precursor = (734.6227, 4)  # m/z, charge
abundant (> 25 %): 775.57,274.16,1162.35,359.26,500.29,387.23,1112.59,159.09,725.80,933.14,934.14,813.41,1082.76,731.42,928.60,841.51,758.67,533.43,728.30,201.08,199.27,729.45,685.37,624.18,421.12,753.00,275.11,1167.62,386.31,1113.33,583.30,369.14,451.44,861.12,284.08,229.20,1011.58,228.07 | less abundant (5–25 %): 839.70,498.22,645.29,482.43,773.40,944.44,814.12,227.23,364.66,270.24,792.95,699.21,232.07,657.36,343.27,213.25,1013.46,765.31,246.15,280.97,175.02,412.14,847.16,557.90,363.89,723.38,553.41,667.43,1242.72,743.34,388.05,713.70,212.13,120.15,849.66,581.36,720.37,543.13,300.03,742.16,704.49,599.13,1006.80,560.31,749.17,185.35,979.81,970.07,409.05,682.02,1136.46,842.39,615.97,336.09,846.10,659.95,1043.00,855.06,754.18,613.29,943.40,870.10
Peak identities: y1 = 175.02; y3 = 369.14; y4 = 498.22; y5 = 613.29; y6 = 728.30; y6^2 = 364.66; y7 = 841.51; y9 = 1011.58; y17^2 = 933.14; y20^2 = 1112.59; b2 = 159.09; b3 = 274.16; b4 = 387.23; b5 = 500.29; a3 = 246.15; b22^2 or y21^2 = 1162.35; b4+i = 388.05; y7+i = 842.39
Leading candidate: SADILIVDDEADIRDLVAGILDDEGHR 0.99
PTMs: none; Elemental formula: C124H203N35O47; Backbone bonds with an ion: 13 of 26; Taxon: Methylorubrum extorquens; Residues whose order the peaks leave open: S1-A2, I6-V7, D8-E10, A11-A18, G19-I20, G25-H26

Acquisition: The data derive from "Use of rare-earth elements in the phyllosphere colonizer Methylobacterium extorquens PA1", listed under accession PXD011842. The sample was obtained from Methylorubrum extorquens PA1. Cleavage enzyme: trypsin. Recorded with HCD fragmentation (instrument: Orbitrap Fusion). The fragment scans are low resolution (about ±0.5 m/z).